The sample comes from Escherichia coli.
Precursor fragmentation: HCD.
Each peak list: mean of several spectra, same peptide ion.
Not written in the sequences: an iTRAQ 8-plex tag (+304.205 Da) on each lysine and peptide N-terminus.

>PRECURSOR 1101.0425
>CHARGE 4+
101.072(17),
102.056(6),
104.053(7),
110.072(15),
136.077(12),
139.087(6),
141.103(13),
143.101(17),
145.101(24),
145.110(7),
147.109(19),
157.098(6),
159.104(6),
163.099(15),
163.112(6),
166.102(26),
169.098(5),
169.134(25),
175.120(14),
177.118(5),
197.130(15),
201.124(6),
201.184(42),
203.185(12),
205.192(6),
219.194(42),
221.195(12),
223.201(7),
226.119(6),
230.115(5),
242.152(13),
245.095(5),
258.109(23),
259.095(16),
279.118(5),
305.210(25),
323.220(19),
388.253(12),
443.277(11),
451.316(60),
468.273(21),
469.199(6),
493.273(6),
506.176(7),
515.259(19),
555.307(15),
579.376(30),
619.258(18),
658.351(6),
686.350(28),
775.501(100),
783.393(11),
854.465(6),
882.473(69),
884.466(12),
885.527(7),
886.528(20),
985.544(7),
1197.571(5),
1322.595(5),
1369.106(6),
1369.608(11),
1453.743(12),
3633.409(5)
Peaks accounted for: {"451.316": "y1 +K", "579.376": "y3 +GA", "775.501": "y5 +PV", "388.253": "y5(2+)", "468.273": "b1 +Y", "555.307": "b2 +S", "686.350": "b3 +M", "783.393": "b4 +P", "882.473": "b5 +V", "1369.106": "b22(2+)", "886.528": "y6-NH3", "1369.608": "b9-H2O", "658.351": "a3", "854.465": "a5", "157.098": "internal-VG", "169.134": "internal-PV-CO", "197.130": "internal-PV", "226.119": "internal-QP", "230.115": "internal-QE-CO", "242.152": "internal-IQ", "245.095": "internal-PM(ox)", "258.109": "internal-QE", "279.118": "internal-FM", "506.176": "internal-PM(ox)M(ox)N", "619.258": "internal-PM(ox)M(ox)NI", "101.072": "imm. Q", "102.056": "imm. E", "104.053": "imm. M", "110.072": "imm. H", "136.077": "imm. Y", "305.210": "whole tag"}
Rank 1: YSMPVPM(ox)M(ox)NIIN(deam)GGEHADNNVDIQEFMIQPVGAK, probability 55%; else YSMPVPM(ox)M(ox)N(deam)IINGGEHADNNVDIQEFMIQPVGAK, probability 10%; else YSMPVPM(ox)M(ox)NIINGGEHADN(deam)NVDIQEFMIQPVGAK, probability 10%; else YSMPVPM(ox)M(ox)NIINGGEHADNN(deam)VDIQEFMIQPVGAK, probability 10%
The fragments leave the site open.